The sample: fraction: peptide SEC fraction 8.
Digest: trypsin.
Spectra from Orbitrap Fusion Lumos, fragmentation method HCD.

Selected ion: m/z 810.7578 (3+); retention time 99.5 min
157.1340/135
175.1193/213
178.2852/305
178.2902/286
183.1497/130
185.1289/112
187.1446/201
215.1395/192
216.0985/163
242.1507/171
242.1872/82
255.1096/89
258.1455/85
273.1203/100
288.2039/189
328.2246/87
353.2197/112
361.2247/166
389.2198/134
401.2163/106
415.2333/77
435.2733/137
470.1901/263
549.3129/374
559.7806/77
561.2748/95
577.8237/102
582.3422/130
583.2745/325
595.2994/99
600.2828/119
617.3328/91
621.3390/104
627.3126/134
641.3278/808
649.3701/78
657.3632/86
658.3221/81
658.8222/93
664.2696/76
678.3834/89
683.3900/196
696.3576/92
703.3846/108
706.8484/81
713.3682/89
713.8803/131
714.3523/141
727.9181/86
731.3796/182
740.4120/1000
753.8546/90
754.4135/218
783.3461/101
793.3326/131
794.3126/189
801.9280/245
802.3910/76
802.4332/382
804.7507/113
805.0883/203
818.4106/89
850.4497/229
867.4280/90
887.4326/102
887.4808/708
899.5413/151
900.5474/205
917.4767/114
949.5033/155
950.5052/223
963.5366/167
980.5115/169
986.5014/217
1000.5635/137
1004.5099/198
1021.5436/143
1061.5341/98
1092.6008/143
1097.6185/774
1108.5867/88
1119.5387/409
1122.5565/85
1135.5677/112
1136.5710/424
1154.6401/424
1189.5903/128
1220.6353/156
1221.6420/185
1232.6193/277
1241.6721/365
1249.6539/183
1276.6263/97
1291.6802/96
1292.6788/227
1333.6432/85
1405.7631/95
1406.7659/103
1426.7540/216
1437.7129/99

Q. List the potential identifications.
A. NTGMTLLSSVGGASGPLFGTFFIR
Match confidence: very strong, 99%

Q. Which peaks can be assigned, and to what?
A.
mz,ion
175.1193,y1
187.1446,internal-TL-CO
215.1395,internal-TL
216.0985,b2
255.1096,b3-H2O
273.1203,b3
288.2039,y2
328.2246,internal-TLL
415.2333,internal-GPLF
435.2733,y3
549.3129,y9 2+
577.8237,y10 2+
582.3422,y4
600.2828,b6-H2O
621.3390,y11 2+
683.3900,y5
703.3846,a7
713.3682,b7-H2O
713.8803,y14 2+
714.3523,b7-NH3
731.3796,b7
740.4120,y6
754.4135,y15-H2O 2+
804.7507,precursor-H2O 3+
805.0883,precursor-NH3 3+
818.4106,b8
850.4497,y17 2+
887.4326,b9-H2O
887.4808,y7
963.5366,y19 2+
986.5014,b10-H2O
1000.5635,y8
1004.5099,b10
1061.5341,b11
1097.6185,y9
1154.6401,y10
1189.5903,b13
1241.6721,y11
1276.6263,b14
1333.6432,b15
1426.7540,y14

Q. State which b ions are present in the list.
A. b2, b3, b7, b8, b10, b11, b13, b14 and b15.

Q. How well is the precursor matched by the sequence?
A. Taking 810.7544 as the calculated m/z, the error equals +4.2 ppm.

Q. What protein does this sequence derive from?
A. PEP-dependent dihydroxyacetone kinase, ADP-binding subunit DhaL (dhaL, P76014), residues 67 to 90.